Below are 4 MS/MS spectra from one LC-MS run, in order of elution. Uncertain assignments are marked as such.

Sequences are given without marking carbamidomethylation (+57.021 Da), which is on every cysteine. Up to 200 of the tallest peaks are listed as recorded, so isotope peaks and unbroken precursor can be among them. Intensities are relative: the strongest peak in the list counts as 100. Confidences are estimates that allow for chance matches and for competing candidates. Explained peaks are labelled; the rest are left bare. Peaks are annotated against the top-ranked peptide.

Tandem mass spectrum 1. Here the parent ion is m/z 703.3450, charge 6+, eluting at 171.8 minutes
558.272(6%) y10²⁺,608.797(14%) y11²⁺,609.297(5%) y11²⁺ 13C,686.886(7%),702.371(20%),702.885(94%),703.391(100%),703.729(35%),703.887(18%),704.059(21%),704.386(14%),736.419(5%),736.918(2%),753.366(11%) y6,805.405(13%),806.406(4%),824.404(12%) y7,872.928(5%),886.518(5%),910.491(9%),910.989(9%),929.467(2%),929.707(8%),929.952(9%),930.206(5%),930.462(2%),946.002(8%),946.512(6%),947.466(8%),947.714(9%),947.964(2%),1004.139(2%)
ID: VAAGEAGGITQHIGAYHVETDRGMVTFLDTPGHAAFTQMR at M+2 (low, 60%)

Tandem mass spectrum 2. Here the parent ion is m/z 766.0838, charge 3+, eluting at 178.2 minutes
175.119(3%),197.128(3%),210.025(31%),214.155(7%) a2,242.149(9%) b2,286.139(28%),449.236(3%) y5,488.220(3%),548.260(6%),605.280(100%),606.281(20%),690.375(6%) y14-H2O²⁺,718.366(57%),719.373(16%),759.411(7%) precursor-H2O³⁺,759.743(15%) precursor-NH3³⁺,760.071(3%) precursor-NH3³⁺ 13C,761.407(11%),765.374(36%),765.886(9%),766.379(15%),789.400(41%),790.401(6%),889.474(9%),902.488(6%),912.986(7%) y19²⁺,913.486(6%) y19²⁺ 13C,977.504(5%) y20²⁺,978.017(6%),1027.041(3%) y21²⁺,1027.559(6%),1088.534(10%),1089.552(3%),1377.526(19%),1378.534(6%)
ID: QLVEGIEAGLSHQTLLGVTGSGK at M+2 (low, 60%)

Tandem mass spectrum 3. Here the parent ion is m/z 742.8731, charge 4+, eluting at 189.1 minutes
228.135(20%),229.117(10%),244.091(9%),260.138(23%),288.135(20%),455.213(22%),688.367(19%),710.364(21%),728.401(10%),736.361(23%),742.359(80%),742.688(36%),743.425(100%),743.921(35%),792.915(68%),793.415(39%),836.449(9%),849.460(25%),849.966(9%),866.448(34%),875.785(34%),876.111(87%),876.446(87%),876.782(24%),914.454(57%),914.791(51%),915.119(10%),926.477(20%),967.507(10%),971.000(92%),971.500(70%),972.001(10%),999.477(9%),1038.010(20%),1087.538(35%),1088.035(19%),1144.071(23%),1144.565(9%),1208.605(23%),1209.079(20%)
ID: no peptide assigned

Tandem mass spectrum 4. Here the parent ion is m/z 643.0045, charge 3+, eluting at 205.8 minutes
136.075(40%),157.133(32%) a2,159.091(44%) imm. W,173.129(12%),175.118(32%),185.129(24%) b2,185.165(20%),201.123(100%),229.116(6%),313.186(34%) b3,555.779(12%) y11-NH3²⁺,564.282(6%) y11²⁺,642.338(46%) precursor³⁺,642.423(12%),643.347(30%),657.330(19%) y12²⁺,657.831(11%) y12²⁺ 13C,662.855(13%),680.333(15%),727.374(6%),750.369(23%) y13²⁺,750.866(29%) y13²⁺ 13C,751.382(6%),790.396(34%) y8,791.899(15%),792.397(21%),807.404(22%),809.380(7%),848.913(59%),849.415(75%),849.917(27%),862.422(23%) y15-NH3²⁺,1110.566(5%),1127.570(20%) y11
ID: LAQLWWSHIAEVASGEK at M+2 (high, 90%)

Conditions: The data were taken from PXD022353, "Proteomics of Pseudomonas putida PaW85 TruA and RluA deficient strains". The sample was taken from Pseudomonas putida KT2440. Conditions of this sample: strain: PaW85 (KT2440 isogenic); material: whole cells; genotype: rluA deletion; medium: M9 glucose + casamino acids; time: mid-log phase. Cleavage enzyme: trypsin. Instrument: LTQ Orbitrap XL.